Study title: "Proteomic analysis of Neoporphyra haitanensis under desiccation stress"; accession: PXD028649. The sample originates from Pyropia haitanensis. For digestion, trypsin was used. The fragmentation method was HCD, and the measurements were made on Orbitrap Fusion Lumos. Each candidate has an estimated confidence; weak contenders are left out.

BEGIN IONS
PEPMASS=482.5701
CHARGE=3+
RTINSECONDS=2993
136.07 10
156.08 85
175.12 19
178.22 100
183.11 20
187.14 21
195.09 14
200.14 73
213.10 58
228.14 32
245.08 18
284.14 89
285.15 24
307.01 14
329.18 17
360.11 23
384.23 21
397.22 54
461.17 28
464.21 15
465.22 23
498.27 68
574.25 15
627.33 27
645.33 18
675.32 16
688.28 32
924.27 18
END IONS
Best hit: NLTDEDLFTIAGH - 99%
Calculated mass: 1444.6834 Da
Explained intensity: 62%
Cleavages seen: 9 of 12
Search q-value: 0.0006
Specificity: one end was not made by the enzyme
What each peak is:
m/z 156.08: y1
m/z 195.09: y2-18
m/z 200.14: a2
m/z 213.10: y2
m/z 228.14: b2
m/z 284.14: y3
m/z 329.18: b3
m/z 360.11: internal DED
m/z 397.22: y4
m/z 498.27: y5
m/z 627.33: y6-18
m/z 645.33: y6
m/z 688.28: b6